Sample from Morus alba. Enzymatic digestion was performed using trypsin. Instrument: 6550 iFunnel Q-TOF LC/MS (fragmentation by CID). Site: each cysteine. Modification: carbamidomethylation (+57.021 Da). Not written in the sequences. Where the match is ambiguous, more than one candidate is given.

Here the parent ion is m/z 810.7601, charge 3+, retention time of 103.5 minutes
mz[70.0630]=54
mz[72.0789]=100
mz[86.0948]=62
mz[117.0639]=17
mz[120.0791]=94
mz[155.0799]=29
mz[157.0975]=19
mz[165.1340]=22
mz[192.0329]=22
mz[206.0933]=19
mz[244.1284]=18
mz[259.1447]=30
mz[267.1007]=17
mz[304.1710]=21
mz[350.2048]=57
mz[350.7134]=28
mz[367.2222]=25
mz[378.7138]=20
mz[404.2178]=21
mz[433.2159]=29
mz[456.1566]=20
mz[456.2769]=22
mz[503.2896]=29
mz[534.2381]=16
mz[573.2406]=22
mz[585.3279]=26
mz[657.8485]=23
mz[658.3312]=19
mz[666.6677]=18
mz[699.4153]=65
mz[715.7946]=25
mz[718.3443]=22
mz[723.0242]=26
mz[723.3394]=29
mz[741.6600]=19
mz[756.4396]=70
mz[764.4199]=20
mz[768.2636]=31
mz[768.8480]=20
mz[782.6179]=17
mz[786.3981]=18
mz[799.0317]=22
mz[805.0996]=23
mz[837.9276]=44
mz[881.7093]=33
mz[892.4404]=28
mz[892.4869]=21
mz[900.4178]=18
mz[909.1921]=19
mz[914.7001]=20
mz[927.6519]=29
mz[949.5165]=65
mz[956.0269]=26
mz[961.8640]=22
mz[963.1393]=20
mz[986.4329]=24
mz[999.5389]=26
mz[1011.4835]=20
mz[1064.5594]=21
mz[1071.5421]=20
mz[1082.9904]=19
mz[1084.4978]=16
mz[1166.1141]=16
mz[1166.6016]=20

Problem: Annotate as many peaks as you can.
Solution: 404.22 y4 | 503.29 y5 | 699.42 y7 | 350.20 y7^2 | 756.44 y8 | 1071.54 y10 | 657.85 y12^2 | 892.49 y16^2 | 999.54 y18^2 | 1166.11 y21^2 | 157.10 b2 | 304.17 b3 | 433.22 b4 | 837.93 b14^2 | 585.33 y6-NH3 | 805.10 p-NH3^3 | 244.13 int DK | 70.06 Imm-P | 72.08 Imm-V | 86.09 Imm-L/I | 120.08 Imm-F

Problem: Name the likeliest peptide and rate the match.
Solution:
#1 VGFETLQELVDKWEGPVVAASR [99%]

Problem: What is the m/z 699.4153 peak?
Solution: Identity of m/z 699.4153: y7 - the last 7 residues (PVVAASR), charge 1+.

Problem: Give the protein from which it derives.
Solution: Sulfite reductase [ferredoxin], chloroplastic (L484_015306, W9RR24, Morus notabilis), residues 622 to 643.

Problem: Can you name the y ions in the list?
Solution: y4, y5, y7, y8, y10, y12, y16, y18 and y21.

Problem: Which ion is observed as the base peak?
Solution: The identity of the m/z 72.0789 peak is Imm-V: the immonium ion of valine.